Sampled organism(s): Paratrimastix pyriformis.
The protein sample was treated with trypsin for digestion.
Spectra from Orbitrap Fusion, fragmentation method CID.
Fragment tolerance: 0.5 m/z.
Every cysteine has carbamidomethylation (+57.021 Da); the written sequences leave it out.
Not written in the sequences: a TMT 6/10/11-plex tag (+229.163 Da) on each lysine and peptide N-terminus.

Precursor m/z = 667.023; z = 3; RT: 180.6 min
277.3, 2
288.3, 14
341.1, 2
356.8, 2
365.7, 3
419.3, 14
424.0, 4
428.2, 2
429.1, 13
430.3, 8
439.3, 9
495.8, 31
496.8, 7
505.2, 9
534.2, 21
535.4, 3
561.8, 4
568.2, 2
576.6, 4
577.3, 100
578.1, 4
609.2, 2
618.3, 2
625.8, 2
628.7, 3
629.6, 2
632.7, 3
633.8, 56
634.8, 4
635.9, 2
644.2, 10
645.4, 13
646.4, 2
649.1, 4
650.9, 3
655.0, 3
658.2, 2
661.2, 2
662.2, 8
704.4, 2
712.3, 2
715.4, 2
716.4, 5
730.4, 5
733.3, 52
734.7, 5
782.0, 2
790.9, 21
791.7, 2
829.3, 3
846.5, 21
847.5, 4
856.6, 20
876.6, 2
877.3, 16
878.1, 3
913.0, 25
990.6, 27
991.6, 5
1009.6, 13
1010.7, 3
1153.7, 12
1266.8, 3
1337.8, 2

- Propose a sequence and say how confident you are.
  NVADTFLYLAQDMLR
Match confidence: 99%

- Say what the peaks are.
  577.3: b8++; 633.8: b9++; 733.3: y6; 495.8: b7++; 990.6: b7; 913.0: b14++; 790.9: b12++; 846.5: y7; 534.2: y4; 856.6: b13++; 877.3: b6; 419.3: y3; 288.3: y2; 645.4: y5-NH3; 1009.6: y8; 1153.7: b8; 644.2: y5-H2O; 505.2: y8++; 439.3: b6++; 662.2: y5; 730.4: b5; 716.4: y6-NH3; 424.0: y7++; 561.8: y9++; 1010.7: y8 isotope; 1266.8: b9; 535.4: y4 isotope; 715.4: y6-H2O; 782.0: b12-H2O++; 1337.8: b10; 646.4: y5-NH3 isotope

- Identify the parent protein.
  Ras-related protein Rab-21 (PAPYR_3603, A0ABQ8UM07), residues 152 to 166.

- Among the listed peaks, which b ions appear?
  b5, b6, b7, b8, b9, b10, b12, b13 and b14.

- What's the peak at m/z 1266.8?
  That's b9 at m/z 1266.8, in other words the first 9 residues (NVADTFLYL), charge 1+.

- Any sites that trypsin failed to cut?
  It has none.